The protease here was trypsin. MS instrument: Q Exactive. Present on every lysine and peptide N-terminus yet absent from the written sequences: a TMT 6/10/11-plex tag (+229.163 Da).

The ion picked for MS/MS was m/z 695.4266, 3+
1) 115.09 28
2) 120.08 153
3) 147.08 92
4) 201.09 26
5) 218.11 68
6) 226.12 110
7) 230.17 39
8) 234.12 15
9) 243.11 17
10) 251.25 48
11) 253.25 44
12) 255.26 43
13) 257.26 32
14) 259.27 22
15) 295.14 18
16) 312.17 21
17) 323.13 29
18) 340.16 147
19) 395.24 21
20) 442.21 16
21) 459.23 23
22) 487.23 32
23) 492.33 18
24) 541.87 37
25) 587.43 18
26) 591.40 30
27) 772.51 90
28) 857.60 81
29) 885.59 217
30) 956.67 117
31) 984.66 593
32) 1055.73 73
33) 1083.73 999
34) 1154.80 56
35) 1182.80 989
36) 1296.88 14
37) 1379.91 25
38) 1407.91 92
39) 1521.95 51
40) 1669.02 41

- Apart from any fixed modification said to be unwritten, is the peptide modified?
  No reportable modification.

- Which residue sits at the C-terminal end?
  Glutamine, written Q.

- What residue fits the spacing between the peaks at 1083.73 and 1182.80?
  Gap: 99.07 | Match: valine (V) | Residue mass: 99.07

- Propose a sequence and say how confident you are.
  KGQLVVVPQNFVVAQ - 99%

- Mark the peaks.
  120.08: Imm-F, 147.08: y1, 201.09: y2-NH3, 218.11: y2, 226.12: int. PQ, 230.17: cleaved tag, 243.11: int. QN, 340.16: int. PQN, 487.23: int. PQNF, 587.43: b1, 772.51: b3, 857.60: a4, 885.59: b4, 956.67: a5, 984.66: b5, 1055.73: a6, 1083.73: b6, 1154.80: a7, 1182.80: b7, 1379.91: a9, 1407.91: b9, 1521.95: b10, 1669.02: b11